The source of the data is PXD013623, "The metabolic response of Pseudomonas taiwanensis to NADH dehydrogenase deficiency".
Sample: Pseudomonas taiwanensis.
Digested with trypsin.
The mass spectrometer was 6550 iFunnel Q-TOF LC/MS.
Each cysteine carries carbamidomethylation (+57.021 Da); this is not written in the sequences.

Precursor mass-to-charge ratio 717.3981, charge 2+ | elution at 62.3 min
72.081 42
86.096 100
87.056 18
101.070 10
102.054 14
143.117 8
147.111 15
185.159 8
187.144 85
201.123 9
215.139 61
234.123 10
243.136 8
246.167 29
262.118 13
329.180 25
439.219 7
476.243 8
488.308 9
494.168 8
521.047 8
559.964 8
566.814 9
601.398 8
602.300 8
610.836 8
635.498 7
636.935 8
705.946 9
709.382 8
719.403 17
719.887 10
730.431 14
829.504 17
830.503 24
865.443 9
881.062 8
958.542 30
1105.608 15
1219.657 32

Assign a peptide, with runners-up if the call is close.
TLNFEVEILEVK (0.99)

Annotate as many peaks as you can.
72.081  imm. V
86.096  imm. L/I
87.056  imm. N
102.054  imm. E
147.111  y1
187.144  a2
215.139  b2
234.123  internal NF-CO
262.118  internal NF
329.180  b3
476.243  b4
488.308  y4
601.398  y5
730.431  y6
829.504  y7
958.542  y8
1105.608  y9
1219.657  y10